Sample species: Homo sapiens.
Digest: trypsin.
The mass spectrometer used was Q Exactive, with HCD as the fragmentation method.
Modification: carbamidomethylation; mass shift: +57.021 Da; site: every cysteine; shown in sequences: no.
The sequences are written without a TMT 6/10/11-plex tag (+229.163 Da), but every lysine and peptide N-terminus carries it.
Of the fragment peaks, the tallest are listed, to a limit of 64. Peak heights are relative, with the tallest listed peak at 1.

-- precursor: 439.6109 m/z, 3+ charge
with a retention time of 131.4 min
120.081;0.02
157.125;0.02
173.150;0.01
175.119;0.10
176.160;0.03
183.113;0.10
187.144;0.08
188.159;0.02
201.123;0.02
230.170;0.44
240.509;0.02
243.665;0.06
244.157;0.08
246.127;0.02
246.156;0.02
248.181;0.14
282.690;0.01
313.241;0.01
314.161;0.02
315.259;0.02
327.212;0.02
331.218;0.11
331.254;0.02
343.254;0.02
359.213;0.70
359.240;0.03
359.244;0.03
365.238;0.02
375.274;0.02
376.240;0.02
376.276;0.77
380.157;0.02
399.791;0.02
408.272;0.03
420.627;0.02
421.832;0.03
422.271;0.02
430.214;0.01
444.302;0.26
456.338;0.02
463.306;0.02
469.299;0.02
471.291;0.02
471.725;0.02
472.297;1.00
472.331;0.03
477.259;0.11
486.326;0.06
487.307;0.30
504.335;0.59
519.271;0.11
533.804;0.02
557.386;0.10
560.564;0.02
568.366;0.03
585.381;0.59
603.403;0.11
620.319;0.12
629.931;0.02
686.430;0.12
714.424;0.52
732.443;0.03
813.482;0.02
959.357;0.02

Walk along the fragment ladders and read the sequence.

At charge 3+, a precursor m/z of 439.6109 gives a neutral mass of 1315.811 Da.

The y-ion series, read from the C-terminus, with a start of 19.018 (water plus a proton):
y1 376.276: +357.258 = K(+229.16)
y2 504.335: +128.059 = Q
y3 603.403: +99.068 = V
y4 732.443: +129.040 = E
Last y ion to whole peptide (MH+): 584.38 = a gap that this step does not resolve

Take a proton (1.007) as the start and read the b series from the N-terminus:
b1 359.213: +358.206 = E with the terminal +229.16
b2 472.297: +113.084 = L/I
b3 585.381: +113.084 = L/I
b4 714.424: +129.043 = E
The last b ion falls 584.38 short of MH+ minus water, which corresponds to a gap that this step does not resolve

matched_peptide = EIIEVQK; calculated_mass = 1315.812 Da. These steps cannot tell L from I.

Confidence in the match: 99%
Peak assignments:
mz,ion
230.170,whole tag
244.157,y2-NH3++
331.218,a1
359.213,b1
376.276,y1
444.302,a2
472.297,b2
486.326,y2-H2O
487.307,y2-NH3
504.335,y2
557.386,a3
585.381,b3
603.403,y3
686.430,a4
714.424,b4
732.443,y4